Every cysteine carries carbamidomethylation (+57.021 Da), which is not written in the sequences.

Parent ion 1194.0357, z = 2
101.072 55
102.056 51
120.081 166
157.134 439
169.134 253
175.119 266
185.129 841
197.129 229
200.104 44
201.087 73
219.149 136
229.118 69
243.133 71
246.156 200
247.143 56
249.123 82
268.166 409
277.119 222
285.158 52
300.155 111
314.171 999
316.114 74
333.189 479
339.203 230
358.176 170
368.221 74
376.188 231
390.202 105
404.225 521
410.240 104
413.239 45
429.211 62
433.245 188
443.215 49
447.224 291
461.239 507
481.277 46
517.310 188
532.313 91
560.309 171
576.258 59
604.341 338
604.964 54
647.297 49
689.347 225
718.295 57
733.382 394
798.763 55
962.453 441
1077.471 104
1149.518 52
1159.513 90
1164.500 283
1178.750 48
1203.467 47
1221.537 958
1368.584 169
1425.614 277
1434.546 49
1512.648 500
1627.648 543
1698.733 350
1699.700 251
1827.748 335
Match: ALEFVEADSGFGSDNDESLASAR - 99%
PTMs: none | Formula: C100H151N27O41 | Theoretical neutral mass: 2386.0561 Da | Precursor mass error: +0.3 ppm | Backbone bonds with an ion: 19 of 22 | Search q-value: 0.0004 | Species: Trypanosoma brucei | Stretches of unproven order: A1-L2, A7-D8, N15-D16
Fragment ions: 314.171: b3 | 1221.537: y12 | 185.129: b2 | 404.225: y4 | 461.239: b4 | 1512.648: y15 | 333.189: y3 | 962.453: b9 | 157.134: a2 | 733.382: y7 | 1698.733: y17 | 604.341: y6 | 1827.748: y18 | 447.224: internal FVEA | 1164.500: y11 | 1425.614: b14 | 175.119: y1 | 376.188: internal EFV | 689.347: b6 | 277.119: internal EF | 246.156: y2 | 433.245: a4 | 517.310: y5 | 560.309: b5 | 358.176: internal EFV-H2O | 1368.584: y13 | 120.081: imm(F) | 219.149: internal FV-CO | 300.155: internal VEA | 390.202: internal LEF | 1077.471: y10 | 532.313: a5 | 249.123: internal EF-CO | 316.114: internal EAD | 201.087: internal EA | 243.133: internal LE | 229.118: internal VE | 247.143: internal FV | 1149.518: y22-H2O²⁺ | 102.056: imm(E)

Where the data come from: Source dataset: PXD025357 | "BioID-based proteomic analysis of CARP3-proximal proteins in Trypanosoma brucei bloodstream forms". Organism: Trypanosoma brucei. The sample: material: cells; time: bloodstream form. Protein digestion was performed with trypsin. The spectra were recorded on Q Exactive. Where isotope peaks gave a fragment's charge, it was converted to its singly charged m/z.